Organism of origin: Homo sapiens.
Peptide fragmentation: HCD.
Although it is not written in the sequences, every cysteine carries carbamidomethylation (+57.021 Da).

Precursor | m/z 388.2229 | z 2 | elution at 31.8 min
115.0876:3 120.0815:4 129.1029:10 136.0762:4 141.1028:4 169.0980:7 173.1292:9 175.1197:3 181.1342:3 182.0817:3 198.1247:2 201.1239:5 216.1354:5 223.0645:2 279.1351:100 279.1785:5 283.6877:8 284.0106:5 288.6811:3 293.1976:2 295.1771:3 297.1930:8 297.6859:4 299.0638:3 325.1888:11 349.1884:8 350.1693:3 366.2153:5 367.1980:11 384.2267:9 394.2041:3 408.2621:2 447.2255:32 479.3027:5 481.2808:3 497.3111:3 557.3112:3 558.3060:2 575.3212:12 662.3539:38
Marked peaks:
182.0817 y1
279.1351 y2
350.1693 y3
447.2255 y4
575.3212 y5
662.3539 y6
201.1239 b2
497.3111 b5
297.6859 b6++
408.2621 b4-H2O
479.3027 b5-H2O
288.6811 b6-H2O++
173.1292 a2
141.1028 int PA-CO
169.0980 int PA
198.1247 int SK-H2O
216.1354 int SK
297.1930 int KPA
384.2267 int SKPA
136.0762 immonium Y
Ranking: {"ISKPAPY": "probable", "LSKPAPY": "outside chance"}
PTMs: none | Chemical formula: C37H58N8O10 | Explained intensity: 73% | Order taken from the database: none